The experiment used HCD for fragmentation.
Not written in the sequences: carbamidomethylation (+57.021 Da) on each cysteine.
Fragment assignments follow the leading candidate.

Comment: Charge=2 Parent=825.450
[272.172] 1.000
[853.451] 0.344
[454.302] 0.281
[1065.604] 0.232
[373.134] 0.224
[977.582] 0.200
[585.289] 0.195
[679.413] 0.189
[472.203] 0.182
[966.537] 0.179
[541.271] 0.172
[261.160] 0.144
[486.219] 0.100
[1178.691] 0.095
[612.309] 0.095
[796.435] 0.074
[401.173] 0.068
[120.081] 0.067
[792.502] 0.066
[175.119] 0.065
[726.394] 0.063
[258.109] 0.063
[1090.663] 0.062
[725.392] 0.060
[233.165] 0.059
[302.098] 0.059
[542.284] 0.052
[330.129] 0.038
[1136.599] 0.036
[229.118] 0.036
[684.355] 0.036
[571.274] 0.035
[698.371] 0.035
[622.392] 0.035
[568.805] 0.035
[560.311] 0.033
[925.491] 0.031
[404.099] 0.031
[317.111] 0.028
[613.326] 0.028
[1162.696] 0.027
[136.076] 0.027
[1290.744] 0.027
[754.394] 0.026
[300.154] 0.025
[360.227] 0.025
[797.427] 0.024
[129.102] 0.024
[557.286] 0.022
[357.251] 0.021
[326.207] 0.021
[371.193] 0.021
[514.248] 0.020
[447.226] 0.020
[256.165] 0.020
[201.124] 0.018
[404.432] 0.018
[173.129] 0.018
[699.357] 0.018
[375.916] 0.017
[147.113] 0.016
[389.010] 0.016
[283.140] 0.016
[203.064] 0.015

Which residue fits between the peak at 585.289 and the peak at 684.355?
They sit 99.066 apart, and that matches valine (V) (residue mass 99.068).

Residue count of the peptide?
The peptide has 17 residues.

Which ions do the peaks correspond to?
y1 175.119; y2 272.172; y5 541.271; y6 612.309; y7 725.392; y8 796.435; y9 853.451; y10 966.537; y11 1065.604; y12 1178.691; b3 330.129; b5 472.203; b6 585.289; b7 684.355; b10 925.491; int(AAI) 256.165; int(DAA) 258.109; int(DDA) 302.098; int(DAAI) 371.193; int(DDAA) 373.134

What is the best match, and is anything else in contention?
* VDDAAIVLGALAGPDPR, 99%

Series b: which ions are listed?
b3, b5, b6, b7 and b10.

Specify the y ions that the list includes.
y1, y2, y5, y6, y7, y8, y9, y10, y11 and y12.